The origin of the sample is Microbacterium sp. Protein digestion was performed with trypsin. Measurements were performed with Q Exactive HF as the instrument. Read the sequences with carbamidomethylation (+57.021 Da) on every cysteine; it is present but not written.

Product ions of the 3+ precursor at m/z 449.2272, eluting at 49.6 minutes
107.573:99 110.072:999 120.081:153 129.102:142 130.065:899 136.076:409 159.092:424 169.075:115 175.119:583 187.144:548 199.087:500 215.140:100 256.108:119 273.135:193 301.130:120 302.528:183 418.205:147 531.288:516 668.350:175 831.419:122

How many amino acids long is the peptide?
It has 10 residues.

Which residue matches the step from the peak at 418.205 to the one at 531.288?
The difference is 113.083, which corresponds to leucine or isoleucine (L/I), residue mass 113.084.

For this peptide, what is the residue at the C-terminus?
Arginine, written R.

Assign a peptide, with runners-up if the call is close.
NWTLYHLQDR
Probability: 99%

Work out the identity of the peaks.
| m/z | ion |
|---|---|
| 110.07 | immonium H |
| 136.08 | immonium Y |
| 159.09 | immonium W |
| 175.12 | y1 |
| 187.14 | int. TL-CO |
| 215.14 | int. TL |
| 273.14 | a2 |
| 301.13 | b2 |
| 418.21 | y3 |
| 531.29 | y4 |
| 668.35 | y5 |
| 831.42 | y6 |

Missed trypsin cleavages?
None were missed.